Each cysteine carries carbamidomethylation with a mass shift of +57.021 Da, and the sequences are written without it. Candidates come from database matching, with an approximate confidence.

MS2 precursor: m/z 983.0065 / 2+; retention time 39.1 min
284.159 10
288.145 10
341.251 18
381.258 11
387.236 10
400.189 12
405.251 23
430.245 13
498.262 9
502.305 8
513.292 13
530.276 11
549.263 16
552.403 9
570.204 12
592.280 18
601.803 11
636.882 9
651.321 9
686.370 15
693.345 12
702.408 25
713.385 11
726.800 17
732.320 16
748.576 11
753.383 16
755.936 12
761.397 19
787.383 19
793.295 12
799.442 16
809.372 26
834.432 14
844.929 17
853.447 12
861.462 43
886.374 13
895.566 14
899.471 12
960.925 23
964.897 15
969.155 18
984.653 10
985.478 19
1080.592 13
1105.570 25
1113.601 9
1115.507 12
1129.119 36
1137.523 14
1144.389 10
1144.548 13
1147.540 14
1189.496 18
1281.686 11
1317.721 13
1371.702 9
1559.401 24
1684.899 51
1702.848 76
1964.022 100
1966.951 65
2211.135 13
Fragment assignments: 1702.85 -> b15 | 861.46 -> y8 | 702.41 -> b6 | 405.25 -> b3 | 799.44 -> b7-NH3 | 686.37 -> b12(2+) | 899.47 -> b16-H2O(2+) | 387.24 -> b3-H2O | 651.32 -> y6 | 1371.70 -> b12 | 502.31 -> b4
Suggested sequence: KIYPTVNCQPLGMISLM [75%] / something unlisted [25%]
Observed mass: 1963.998 Da

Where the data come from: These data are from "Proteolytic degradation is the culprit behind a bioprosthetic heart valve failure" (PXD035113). The sample was sourced from Homo sapiens. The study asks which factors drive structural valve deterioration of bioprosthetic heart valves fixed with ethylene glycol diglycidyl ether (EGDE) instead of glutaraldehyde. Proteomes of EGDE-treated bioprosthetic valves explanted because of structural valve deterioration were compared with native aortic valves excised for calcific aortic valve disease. The digest was prepared with trypsin. Mass spectrometer: maXis.